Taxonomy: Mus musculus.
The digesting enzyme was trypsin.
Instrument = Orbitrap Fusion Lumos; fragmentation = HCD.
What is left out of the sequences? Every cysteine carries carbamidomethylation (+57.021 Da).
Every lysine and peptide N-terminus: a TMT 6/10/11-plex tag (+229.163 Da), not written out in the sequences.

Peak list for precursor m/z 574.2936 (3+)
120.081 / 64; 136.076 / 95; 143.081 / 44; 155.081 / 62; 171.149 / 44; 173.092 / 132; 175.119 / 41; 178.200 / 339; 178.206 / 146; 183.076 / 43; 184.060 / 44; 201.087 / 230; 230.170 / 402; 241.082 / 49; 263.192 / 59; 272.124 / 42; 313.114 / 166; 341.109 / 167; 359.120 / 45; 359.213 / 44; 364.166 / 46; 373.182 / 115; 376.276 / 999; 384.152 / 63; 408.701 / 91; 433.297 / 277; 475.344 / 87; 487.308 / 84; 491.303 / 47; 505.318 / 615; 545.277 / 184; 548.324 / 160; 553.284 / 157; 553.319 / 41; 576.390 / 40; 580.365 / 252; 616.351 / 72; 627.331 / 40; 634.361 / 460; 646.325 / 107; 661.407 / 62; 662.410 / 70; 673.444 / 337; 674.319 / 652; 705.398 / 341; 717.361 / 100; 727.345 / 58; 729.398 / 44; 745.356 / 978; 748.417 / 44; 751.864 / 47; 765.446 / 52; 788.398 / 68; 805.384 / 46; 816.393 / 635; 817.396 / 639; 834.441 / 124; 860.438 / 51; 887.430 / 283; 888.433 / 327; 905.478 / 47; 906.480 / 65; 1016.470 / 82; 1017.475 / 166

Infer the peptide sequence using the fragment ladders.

Precursor neutral mass is 1719.859 Da (m/z 574.2936, charge state 3+).

From the C-terminus, the y series, with water plus one proton (19.018) as its origin:
y1 376.276: +357.258 = K(+229.16)
y2 505.318: +129.042 = E
y3 634.361: +129.043 = E
y4 705.398: +71.037 = A
y5 834.441: +129.043 = E
y6 905.478: +71.037 = A
What remains between the final y ion and the whole peptide (MH+)? 815.39 = a gap, not read here

b series | from N-terminus | start H+ (1.007):
b1 359.213: +358.206 = E with the terminal +229.16
b? 545.277: +186.064 = a gap that could be W, or A + D, or E + G
b? 674.319: +129.042 = E
b? 745.356: +71.037 = A
b? 816.393: +71.037 = A
b? 887.430: +71.037 = A
b? 1016.470: +129.040 = E

The steps fix E[gap 186.064]EAAAEAEEK, where a mass stands for residues that they leave open.

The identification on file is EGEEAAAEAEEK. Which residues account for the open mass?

186.064: GE, 186.064 by calculation
Peptide mass: 1719.857 Da (calculated).

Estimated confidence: high
Peaks accounted for: 143.081 [internal-AA]; 173.092 [internal-EA-CO]; 183.076 [internal-EA-H2O]; 201.087 [internal-EA]; 230.170 [tag ion]; 272.124 [internal-EAA]; 359.213 [b_1]; 376.276 [y_1]; 487.308 [y_2-H2O]; 505.318 [y_2]; 545.277 [b_3]; 616.351 [y_3-H2O]; 634.361 [y_3]; 646.325 [a_4]; 674.319 [b_4]; 705.398 [y_4]; 717.361 [a_5]; 727.345 [b_5-H2O]; 745.356 [b_5]; 788.398 [a_6]; 816.393 [b_6]; 817.396 [b_6 iso1]; 834.441 [y_5]; 887.430 [b_7]; 905.478 [y_6]; 1016.470 [b_8]